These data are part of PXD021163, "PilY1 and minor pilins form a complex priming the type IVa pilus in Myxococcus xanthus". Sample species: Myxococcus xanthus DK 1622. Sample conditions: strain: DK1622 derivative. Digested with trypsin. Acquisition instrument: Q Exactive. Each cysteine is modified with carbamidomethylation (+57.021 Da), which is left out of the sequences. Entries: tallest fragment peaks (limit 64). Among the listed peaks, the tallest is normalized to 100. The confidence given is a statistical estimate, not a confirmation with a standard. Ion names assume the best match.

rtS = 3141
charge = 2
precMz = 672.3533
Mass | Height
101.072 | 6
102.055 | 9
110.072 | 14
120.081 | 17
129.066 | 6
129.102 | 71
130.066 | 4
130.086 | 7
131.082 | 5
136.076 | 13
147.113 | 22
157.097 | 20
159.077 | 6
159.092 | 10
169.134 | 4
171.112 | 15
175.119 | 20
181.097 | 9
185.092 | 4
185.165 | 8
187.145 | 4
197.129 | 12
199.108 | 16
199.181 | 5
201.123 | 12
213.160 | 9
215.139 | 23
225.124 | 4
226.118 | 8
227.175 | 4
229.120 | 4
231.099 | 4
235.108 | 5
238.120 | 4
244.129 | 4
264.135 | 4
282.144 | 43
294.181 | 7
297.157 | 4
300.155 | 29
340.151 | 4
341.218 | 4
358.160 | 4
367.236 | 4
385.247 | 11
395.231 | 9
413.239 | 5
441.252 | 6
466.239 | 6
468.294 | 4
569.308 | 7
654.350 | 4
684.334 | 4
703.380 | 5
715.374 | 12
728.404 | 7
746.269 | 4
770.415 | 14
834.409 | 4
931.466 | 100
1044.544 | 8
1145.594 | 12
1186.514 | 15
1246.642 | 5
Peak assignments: 931.466 -> y9+; 282.144 -> b3-H2O+; 300.155 -> b3+; 175.119 -> y1+; 199.108 -> b2+; 171.112 -> a2+; 1145.594 -> y11+; 385.247 -> a4+; 181.097 -> b2-H2O+; 102.055 -> imm E; 395.231 -> b4-H2O+; 1044.544 -> y10+; 466.239 -> y9++; 1246.642 -> y12+; 413.239 -> b4+; 703.380 -> y7+; 834.409 -> y8+
Match: PTTLPMSAVEAAR
Reliability: almost certain, 99%
Other candidates: -
Mods: none | Formula: C57H98N16O19S | Monoisotopic mass: 1342.6915 Da | Share of listed intensity explained: 42% | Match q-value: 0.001 | Source protein: CheW-like domain-containing protein (MXAN_6030, Q1CZK8) | Residues: 131-143 | Taxon: Myxococcus xanthus